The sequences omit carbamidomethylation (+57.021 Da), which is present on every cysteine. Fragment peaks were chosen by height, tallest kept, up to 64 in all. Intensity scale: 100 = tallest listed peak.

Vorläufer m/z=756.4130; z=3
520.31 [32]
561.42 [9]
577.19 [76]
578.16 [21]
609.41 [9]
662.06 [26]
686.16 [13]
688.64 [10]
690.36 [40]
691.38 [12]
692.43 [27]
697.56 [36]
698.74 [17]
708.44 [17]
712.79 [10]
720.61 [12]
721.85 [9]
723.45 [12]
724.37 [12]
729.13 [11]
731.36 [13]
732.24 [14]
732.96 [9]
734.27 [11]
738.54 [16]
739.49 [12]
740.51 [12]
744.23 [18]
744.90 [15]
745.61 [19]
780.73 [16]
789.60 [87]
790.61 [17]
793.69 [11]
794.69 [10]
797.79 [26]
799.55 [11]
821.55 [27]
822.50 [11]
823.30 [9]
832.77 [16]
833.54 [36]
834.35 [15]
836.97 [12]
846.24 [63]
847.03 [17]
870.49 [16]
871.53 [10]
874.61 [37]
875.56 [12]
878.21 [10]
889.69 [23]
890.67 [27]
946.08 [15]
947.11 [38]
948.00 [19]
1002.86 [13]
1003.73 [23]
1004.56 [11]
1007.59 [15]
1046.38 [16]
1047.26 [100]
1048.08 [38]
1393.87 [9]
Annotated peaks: y4 (520.31), b12(2+) (561.42), y5 (577.19), y5 iso1 (578.16), b6 (609.41), b15(2+) (662.06), b16-H2O(2+) (688.64), y6 (690.36), y6 iso1 (691.38), b16(2+) (697.56), b7 (708.44), y17(2+) or b18-H2O(2+) (780.73), b18(2+) (789.60), b8 (821.55), b8 iso1 (822.50), b19(2+) (846.24), y8 or b20(2+) (874.61), b10 (1007.59), b23(2+) (1047.26), b16 (1393.87)
Peptide candidates:
#1 VPIISVVIGEGGSGGALAIGCANR (prob. 90%)
Elemental formula: C97H167N29O31S
Intensity explained: 48%
Bond coverage: 11 of 23
Organism: Chlamydomonas reinhardtii

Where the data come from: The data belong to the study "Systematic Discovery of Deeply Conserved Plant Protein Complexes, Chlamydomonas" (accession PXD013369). Source species: Chlamydomonas reinhardtii. Recorded for this sample: run type: fraction series; strain: UTEX 2337 (cell wall-less); material: whole cells; extract: nuclear extract (CelLytic PN kit); method: size exclusion fractionation (BioSep-SEC-s4000), Orbitrap Fusion; fraction: 27. Protein digestion was performed with trypsin. The fragment scans are low resolution (about ±0.5 m/z).